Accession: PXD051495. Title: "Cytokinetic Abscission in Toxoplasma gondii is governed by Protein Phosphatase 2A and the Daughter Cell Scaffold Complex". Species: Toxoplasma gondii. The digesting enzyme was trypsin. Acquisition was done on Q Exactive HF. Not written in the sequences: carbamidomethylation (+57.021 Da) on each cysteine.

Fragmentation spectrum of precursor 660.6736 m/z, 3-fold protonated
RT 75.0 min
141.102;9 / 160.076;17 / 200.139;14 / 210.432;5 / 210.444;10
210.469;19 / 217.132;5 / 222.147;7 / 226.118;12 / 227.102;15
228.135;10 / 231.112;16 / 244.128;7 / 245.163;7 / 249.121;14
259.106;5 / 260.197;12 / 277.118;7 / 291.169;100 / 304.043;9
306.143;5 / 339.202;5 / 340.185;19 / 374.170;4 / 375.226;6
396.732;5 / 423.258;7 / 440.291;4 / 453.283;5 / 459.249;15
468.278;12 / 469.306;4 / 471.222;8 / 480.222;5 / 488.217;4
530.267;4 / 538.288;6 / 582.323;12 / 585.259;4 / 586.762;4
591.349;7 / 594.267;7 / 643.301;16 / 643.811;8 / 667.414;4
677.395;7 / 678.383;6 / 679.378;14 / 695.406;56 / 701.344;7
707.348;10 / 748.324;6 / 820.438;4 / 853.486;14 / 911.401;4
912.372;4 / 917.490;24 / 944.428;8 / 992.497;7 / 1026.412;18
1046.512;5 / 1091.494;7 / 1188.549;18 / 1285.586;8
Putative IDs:
* NLKPEIPPFENYYDKL: confident, 99%
Calculated monoisotopic mass: 1979.0040 Da | Precursor error: -2.6 ppm | Matched intensity: 37% | Bond coverage: 11 of 15 | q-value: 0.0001 | Taxon: Toxoplasma gondii | Stretches of unproven order: N1-L2, K3-P4, E10-N11, K15-L16
Peak labels: 260.20 is y2, 375.23 is y3, 538.29 is y4, 701.34 is y5, 944.43 is y7, 1091.49 is y8, 1188.55 is y9, 1285.59 is y10, 643.30 is y10++, 228.14 is b2, 453.28 is b4, 582.32 is b5, 695.41 is b6, 396.73 is b7++, 339.20 is b3-NH3, 677.40 is b6-H2O, 678.38 is b6-NH3, 200.14 is a2, 667.41 is a6, 340.19 is internal PEI, 374.17 is internal PFE, 468.28 is internal LKPE, 471.22 is internal PPFE, 585.26 is internal PPFEN, 748.32 is internal PPFENY